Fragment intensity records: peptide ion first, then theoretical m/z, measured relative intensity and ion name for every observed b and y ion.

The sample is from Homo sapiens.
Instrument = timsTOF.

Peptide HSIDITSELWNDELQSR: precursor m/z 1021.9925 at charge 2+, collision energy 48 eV
390.210 54 y3
453.209 32 b4
503.294 100 y4
566.293 21 b5
667.341 14 b6
747.363 55 y6
861.406 28 y7
883.416 30 b8
1047.485 59 y8
1182.579 41 b10
1477.692 30 y12

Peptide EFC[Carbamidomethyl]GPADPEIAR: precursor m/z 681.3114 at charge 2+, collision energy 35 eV
437.149 100 b3
585.336 56 y5
700.362 64 y6
771.400 66 y7
777.287 41 b7
868.452 41 y8
925.474 54 y9
1085.504 36 y10

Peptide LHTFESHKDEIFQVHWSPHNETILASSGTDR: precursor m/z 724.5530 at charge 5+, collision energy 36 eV
251.150 16 b2
352.198 10 b3
391.194 4 y3
426.704 18 b7++
448.215 27 y4
460.246 12 y9++
490.751 14 b8++
535.247 20 y5
548.265 9 b9++
612.786 12 b10++
622.279 95 y6
628.309 7 b5
632.312 2 y12++
669.328 19 b11++
693.316 76 y7
700.842 7 y13++
715.341 7 b6
742.862 9 b12++
749.368 11 y14++
792.884 9 y15++
806.400 100 y8
806.891 23 b13++
852.400 8 b7
856.426 7 b14++
919.484 13 y9
924.955 7 b15++
954.453 17 y17++
980.495 1 b8
1003.988 7 y18++
1017.995 8 b16++
1020.532 17 y10
1061.511 14 b17++
1068.017 8 y19++
1095.522 4 b9
1149.575 2 y11
1235.588 8 b20++
1262.614 7 y22++
1263.618 7 y12
1497.729 5 y14

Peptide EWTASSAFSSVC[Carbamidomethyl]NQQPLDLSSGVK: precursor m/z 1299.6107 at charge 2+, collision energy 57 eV
477.267 60 y5
488.214 65 b4
590.351 85 y6
705.378 18 y7
733.315 56 b7
880.384 51 b8
915.515 100 y9
1043.573 39 y10

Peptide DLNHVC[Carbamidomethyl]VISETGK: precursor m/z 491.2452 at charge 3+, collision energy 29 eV
204.134 19 y2
229.118 15 b2
305.182 27 y3
317.674 40 y6++
370.163 38 b6++
434.225 33 y4
447.223 18 y8++
480.220 63 b4
496.758 10 y9++
521.257 100 y5
565.287 37 y10++
579.289 51 b5
584.277 19 b10++
622.309 27 y11++
634.341 44 y6
678.851 25 y12++
733.409 12 y7
739.319 82 b6
838.388 27 b7
893.440 27 y8
992.508 20 y9

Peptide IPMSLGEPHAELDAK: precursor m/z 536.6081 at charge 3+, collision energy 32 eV
429.217 98 b4
446.261 71 y4
533.762 72 y10++
575.304 41 y5
590.304 83 y11++
633.820 84 y12++
646.341 49 y6
783.400 100 y7
880.452 45 y8
962.476 39 b9
1009.495 50 y9
1066.516 64 y10
1179.600 43 y11

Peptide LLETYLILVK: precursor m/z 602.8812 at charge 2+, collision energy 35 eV
356.218 65 b3
472.349 70 y4
585.433 100 y5
620.329 60 b5
733.413 20 b6
748.497 55 y6
846.497 24 b7
849.544 49 y7
978.587 90 y8
1091.671 43 y9

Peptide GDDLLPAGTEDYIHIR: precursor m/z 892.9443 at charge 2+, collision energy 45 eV
175.119 22 y1
288.083 56 b3
288.203 70 y2
401.167 100 b4
425.262 28 y3
514.251 62 b5
538.346 25 y4
611.304 17 b6
682.341 22 b7
701.409 24 y5
816.436 43 y6
840.410 11 b9
945.479 64 y7
1046.526 37 y8
1103.548 24 y9
1174.585 37 y10
1271.638 55 y11
1384.722 18 y12

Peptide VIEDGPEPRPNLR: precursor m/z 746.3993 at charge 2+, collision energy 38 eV
342.202 84 b3
499.299 100 y4
514.251 86 b5
611.304 78 b6
752.453 38 y6
993.500 62 b9
1035.569 39 y9
1204.596 61 b11

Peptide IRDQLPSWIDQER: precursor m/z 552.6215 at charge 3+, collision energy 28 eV
423.709 41 y6++
432.220 48 y3
513.278 25 b4
547.247 100 y4
626.362 32 b5
660.331 24 y5
810.447 26 b7
846.410 24 y6
933.442 22 y7
996.526 34 b8
1030.495 34 y8

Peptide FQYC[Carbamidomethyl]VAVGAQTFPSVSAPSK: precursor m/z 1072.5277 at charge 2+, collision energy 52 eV
276.134 80 b2
331.198 30 y3
402.235 45 y4
439.198 26 b3
489.267 53 y5
588.335 30 y6
599.228 46 b4
675.367 7 y7
698.297 47 b5
769.334 33 b6
772.420 100 y8
868.402 57 b7
919.488 33 y9
925.424 43 b8
996.461 13 b9
1020.536 42 y10
1148.595 39 y11
1219.632 21 y12
1225.567 22 b11
1276.653 11 y13
1375.722 20 y14
1446.759 50 y15

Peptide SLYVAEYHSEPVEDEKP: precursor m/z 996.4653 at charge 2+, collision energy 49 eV
364.187 100 b3
373.208 35 y3
463.255 42 b4
488.235 28 y4
534.292 15 b5
617.278 21 y5
663.335 35 b6
716.346 22 y6
813.399 57 y7
826.398 47 b7
942.441 28 y8
963.457 3 b8
1029.474 58 y9
1050.489 13 b9
1166.532 50 y10
1179.532 28 b10
1276.584 30 b11
1329.596 11 y11
1375.653 7 b12
1458.638 24 y12
1504.695 24 b13
1529.675 7 y13
1619.722 8 b14